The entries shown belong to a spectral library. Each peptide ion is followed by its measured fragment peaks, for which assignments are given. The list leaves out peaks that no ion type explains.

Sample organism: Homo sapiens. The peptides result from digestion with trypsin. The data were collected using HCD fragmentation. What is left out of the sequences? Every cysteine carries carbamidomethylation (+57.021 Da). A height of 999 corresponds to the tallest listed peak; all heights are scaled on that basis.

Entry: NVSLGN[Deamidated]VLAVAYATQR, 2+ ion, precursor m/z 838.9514
-----
> mz 136.075 intens 67 "Y immonium"
> mz 169.097 intens 87 "VS-H2O internal"
> mz 173.128 intens 81 "SL-CO internal"
> mz 175.118 intens 48 "y_1"
> mz 186.123 intens 527 "a_2"
> mz 187.107 intens 50 "VS internal"
> mz 197.091 intens 52 "b_2-NH3"
> mz 201.123 intens 61 "SL internal"
> mz 207.112 intens 49 "AY-CO internal"
> mz 214.118 intens 502 "b_2"
> mz 235.107 intens 21 "AY internal"
> mz 242.149 intens 24 "AVA internal"
> mz 283.139 intens 423 "b_3-H2O"
> mz 301.150 intens 151 "b_3"
> mz 303.176 intens 20 "y_2"
> mz 357.211 intens 22 "VSLG internal"
> mz 385.208 intens 53 "LGN[Deamidated]V internal"
> mz 396.225 intens 128 "b_4-H2O"
> mz 404.225 intens 81 "y_3"
> mz 454.229 intens 99 "b_5-NH3"
> mz 471.253 intens 52 "b_5"
> mz 475.264 intens 160 "y_4"
> mz 638.325 intens 175 "y_5"
> mz 657.358 intens 20 "a_7"
> mz 668.322 intens 30 "b_7-NH3"
> mz 685.351 intens 67 "b_7"
> mz 709.361 intens 398 "y_6"
> mz 808.428 intens 328 "y_7"
> mz 879.466 intens 598 "y_8"
> mz 992.551 intens 999 "y_9"
> mz 1091.621 intens 242 "y_10"
> mz 1206.643 intens 331 "y_11"
> mz 1263.668 intens 851 "y_12"
> mz 1376.753 intens 184 "y_13"
> mz 1463.781 intens 295 "y_14"
-----
How sure: very strong, 99%

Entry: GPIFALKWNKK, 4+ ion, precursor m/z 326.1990
-----
> mz 120.081 intens 815 "F immonium"
> mz 127.087 intens 481 "a_2"
> mz 129.103 intens 999 "y_1-H2O"
> mz 130.087 intens 186 "y_1-NH3"
> mz 147.113 intens 191 "y_1"
> mz 155.082 intens 248 "b_2"
> mz 157.134 intens 156 "AL-CO internal"
> mz 159.092 intens 95 "W immonium"
> mz 183.150 intens 356 "PI-CO internal"
> mz 185.129 intens 26 "AL internal"
> mz 191.118 intens 184 "FA-CO internal"
> mz 211.144 intens 196 "PI internal"
> mz 219.113 intens 166 "FA internal"
> mz 233.165 intens 182 "IF-CO internal"
> mz 240.171 intens 70 "a_3"
> mz 242.187 intens 92 "LK internal"
> mz 243.146 intens 69 "NK internal"
> mz 250.156 intens 27 "b_3-H2O"
> mz 257.197 intens 50 "y_2-H2O"
> mz 261.159 intens 71 "IF internal"
> mz 268.166 intens 66 "b_3"
> mz 275.208 intens 92 "y_2"
> mz 301.130 intens 81 "WN internal"
> mz 311.943 intens 39 "y_10++++"
> mz 312.193 intens 53 "y_10++++ isotope"
> mz 332.197 intens 58 "IFA internal"
> mz 343.705 intens 45 "y_5-NH3++"
> mz 352.216 intens 75 "y_5++"
> mz 358.213 intens 163 "PIF internal"
> mz 372.223 intens 36 "y_3-NH3"
> mz 389.251 intens 98 "y_3"
> mz 408.758 intens 81 "y_6++"
> mz 429.248 intens 53 "PIFA internal"
> mz 444.278 intens 77 "y_7++"
> mz 499.306 intens 32 "ALKW internal"
> mz 517.812 intens 78 "y_8++"
> mz 557.321 intens 122 "y_4-H2O"
> mz 558.308 intens 118 "y_4-NH3"
> mz 575.331 intens 334 "y_4"
> mz 686.406 intens 48 "y_5-NH3"
> mz 703.426 intens 157 "y_5"
> mz 816.511 intens 42 "y_6"
-----
How sure: very strong, 99%

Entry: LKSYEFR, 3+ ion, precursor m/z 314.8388
-----
> mz 112.087 intens 17 "R-NH3 immonium"
> mz 120.081 intens 114 "F immonium"
> mz 136.076 intens 189 "Y immonium"
> mz 157.108 intens 18 "y_1-H2O"
> mz 158.092 intens 93 "y_1-NH3"
> mz 161.597 intens 18 "y_2++"
> mz 175.119 intens 265 "y_1"
> mz 198.123 intens 31 "KS-H2O internal"
> mz 216.134 intens 36 "KS internal"
> mz 217.113 intens 45 "y_3-H2O++"
> mz 223.107 intens 166 "SY-CO internal"
> mz 242.186 intens 37 "b_2"
> mz 251.102 intens 39 "SY internal"
> mz 305.160 intens 107 "y_2-NH3"
> mz 322.187 intens 999 "y_2"
> mz 329.216 intens 24 "b_3"
> mz 380.144 intens 21 "SYE internal"
> mz 406.208 intens 178 "y_6-H2O++"
> mz 406.701 intens 178 "y_6-NH3++"
> mz 415.213 intens 272 "y_6++"
> mz 433.218 intens 238 "y_3-H2O"
> mz 451.229 intens 303 "y_3"
> mz 464.286 intens 20 "a_4"
> mz 492.283 intens 19 "b_4"
> mz 508.240 intens 49 "KSYE internal"
> mz 596.283 intens 62 "y_4-H2O"
> mz 614.292 intens 206 "y_4"
> mz 683.313 intens 239 "y_5-H2O"
> mz 701.324 intens 715 "y_5"
-----
How sure: very strong, 99%